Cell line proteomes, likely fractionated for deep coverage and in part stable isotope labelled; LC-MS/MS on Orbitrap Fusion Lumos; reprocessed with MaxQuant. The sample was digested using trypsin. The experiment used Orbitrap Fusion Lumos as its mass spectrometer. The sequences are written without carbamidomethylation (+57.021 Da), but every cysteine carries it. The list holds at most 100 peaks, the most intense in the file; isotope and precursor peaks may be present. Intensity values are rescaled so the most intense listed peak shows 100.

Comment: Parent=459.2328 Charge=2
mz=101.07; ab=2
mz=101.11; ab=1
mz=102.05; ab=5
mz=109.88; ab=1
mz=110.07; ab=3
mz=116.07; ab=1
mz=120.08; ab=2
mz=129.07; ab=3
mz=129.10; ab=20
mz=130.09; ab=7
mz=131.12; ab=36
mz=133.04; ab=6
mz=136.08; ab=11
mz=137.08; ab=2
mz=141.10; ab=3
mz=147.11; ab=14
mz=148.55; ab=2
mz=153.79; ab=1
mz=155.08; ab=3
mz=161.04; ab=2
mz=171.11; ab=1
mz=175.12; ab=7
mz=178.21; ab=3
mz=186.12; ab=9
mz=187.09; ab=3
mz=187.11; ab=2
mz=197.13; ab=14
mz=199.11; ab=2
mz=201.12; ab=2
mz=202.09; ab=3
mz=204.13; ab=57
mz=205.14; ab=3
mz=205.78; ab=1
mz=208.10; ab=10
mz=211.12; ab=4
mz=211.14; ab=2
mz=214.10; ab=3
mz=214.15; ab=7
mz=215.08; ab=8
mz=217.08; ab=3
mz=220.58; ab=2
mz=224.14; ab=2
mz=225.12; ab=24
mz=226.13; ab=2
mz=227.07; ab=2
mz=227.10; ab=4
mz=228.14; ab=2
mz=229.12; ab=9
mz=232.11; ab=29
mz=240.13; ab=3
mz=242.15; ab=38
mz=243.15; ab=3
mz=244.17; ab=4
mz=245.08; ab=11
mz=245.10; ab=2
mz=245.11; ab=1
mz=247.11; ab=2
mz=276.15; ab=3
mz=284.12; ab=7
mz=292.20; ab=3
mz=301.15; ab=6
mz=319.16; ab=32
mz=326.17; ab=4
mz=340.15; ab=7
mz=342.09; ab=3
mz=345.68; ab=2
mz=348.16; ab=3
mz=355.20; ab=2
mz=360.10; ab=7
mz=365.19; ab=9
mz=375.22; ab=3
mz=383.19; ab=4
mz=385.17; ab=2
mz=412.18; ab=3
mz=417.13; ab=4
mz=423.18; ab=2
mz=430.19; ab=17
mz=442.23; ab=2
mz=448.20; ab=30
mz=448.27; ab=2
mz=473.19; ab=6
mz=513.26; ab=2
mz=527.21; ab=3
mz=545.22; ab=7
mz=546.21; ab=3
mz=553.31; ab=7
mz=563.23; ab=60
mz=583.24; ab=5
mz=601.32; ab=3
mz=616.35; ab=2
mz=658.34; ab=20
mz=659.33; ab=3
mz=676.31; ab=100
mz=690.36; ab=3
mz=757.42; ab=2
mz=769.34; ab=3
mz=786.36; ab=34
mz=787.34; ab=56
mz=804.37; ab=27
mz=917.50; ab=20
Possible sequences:
  IQIDEDGK [99%]
Theoretical neutral mass: 916.4502 Da
Mass error: +0.9 ppm
Bond coverage: 7 of 7
Observed mass: 916.451 Da
Order not fixed by the main ion series: none
Labelled peaks:
676.31	y6
563.23	y5
204.13	y2
787.34	y7-NH3
242.15	b2
786.36	y7-H2O
319.16	y3
448.20	y4
804.37	y7
225.12	b2-NH3
129.10	y1-H2O
430.19	y4-H2O
147.11	y1
245.08	int DE
186.12	y2-H2O
229.12	int ID
214.15	a2
545.22	y5-H2O
360.10	int DED
130.09	y1-NH3
473.19	int IDED
301.15	y3-H2O
102.05	immonium E
417.13	int DEDG
205.14	y2 isotope
217.08	int DE-CO
342.09	int DED-H2O
546.21	y5-NH3
243.15	b2 isotope
101.07	immonium Q
187.11	y2-NH3
201.12	int ID-CO
226.13	b2-NH3 isotope
224.14	b2-H2O
227.07	int DE-H2O
101.11	immonium K